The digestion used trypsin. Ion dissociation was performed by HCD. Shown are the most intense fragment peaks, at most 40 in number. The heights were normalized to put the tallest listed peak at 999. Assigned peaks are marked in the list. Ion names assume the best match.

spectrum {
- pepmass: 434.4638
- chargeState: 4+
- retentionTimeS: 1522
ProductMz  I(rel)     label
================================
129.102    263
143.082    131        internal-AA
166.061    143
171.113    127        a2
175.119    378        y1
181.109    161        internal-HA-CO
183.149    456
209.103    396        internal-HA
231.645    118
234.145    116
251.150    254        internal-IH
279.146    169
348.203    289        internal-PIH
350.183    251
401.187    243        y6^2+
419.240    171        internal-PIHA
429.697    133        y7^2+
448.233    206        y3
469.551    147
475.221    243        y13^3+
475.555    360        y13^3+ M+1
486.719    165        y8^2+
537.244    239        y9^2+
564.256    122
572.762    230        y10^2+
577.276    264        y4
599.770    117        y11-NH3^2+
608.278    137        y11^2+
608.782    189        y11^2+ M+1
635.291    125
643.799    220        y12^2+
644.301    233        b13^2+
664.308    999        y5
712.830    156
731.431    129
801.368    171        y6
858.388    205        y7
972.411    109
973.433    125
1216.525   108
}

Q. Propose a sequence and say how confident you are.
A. TPIHAAATNGHSEC[+57.0215]LR, 99%

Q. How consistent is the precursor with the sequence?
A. Error -0.4 ppm vs. calculated m/z 434.4640.

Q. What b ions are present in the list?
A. b13.

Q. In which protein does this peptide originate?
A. Serine/threonine-protein phosphatase 6 regulatory ankyrin repeat subunit A (ANKRD28, O15084), residues 619 to 634.